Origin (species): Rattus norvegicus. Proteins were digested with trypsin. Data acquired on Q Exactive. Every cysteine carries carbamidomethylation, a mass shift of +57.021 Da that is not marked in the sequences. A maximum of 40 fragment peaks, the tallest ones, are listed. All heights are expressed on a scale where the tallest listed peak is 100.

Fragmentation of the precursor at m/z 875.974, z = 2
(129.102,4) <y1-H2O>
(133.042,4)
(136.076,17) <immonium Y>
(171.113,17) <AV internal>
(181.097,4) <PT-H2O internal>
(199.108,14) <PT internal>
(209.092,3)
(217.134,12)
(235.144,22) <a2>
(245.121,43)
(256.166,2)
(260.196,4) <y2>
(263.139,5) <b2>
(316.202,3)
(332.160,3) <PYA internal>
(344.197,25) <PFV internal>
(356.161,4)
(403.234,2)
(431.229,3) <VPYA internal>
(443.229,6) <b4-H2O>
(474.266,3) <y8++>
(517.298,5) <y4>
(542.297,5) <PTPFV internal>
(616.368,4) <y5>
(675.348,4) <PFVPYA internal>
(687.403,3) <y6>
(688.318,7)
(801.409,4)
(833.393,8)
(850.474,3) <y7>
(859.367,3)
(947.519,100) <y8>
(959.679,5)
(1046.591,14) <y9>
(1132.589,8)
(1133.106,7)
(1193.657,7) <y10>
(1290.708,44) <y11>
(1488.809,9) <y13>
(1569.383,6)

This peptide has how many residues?
It has 15 residues.

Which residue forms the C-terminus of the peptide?
The residue is lysine (K).

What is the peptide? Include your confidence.
YVPTPFVPYAVQELK
Reliability: very high, 99%
Other possibilities: n/a